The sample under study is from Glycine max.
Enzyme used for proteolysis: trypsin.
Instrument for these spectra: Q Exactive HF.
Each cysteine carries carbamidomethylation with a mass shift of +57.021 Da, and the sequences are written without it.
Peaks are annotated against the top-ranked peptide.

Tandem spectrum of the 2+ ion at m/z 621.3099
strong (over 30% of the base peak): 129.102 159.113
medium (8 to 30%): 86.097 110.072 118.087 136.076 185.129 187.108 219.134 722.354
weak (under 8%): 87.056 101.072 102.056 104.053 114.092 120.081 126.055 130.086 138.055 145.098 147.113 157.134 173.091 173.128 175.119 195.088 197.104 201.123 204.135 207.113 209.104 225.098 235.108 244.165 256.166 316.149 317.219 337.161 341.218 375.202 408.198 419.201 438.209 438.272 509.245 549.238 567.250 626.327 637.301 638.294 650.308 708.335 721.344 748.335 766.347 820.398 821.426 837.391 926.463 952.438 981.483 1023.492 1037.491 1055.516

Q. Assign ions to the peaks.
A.
* 118.09 = y1 +V
* 219.13 = y2 +T
* 626.33 = y7
* 926.46 = y10 +SNV
* 1055.52 = y11 +E
* 187.11 = b2 +SV
* 316.15 = b3 +E
* 952.44 = b10
* 1023.49 = b11 +A
* 201.12 = y2-H2O
* 821.43 = y9-H2O
* 1037.49 = y11-H2O
* 159.11 = a2
* 145.10 = internal AT-CO
* 173.09 = internal AT
* 209.10 = internal HA
* 337.16 = internal HAGA
* 438.21 = internal SNVH
* 87.06 = immonium N
* 102.06 = immonium E
* 110.07 = immonium H

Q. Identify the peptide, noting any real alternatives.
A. SVESNVHAGAATV (secure, 99%)

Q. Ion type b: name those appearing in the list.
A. b2, b3, b10 and b11.

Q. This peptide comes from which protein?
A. 3-isopropylmalate dehydrogenase (LOC100807689, I1LI32), residues 393 to 405 (not unique: other genes encoding it, 3).

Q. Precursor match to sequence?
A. m/z (calc) = 621.3097; error = +0.4 ppm.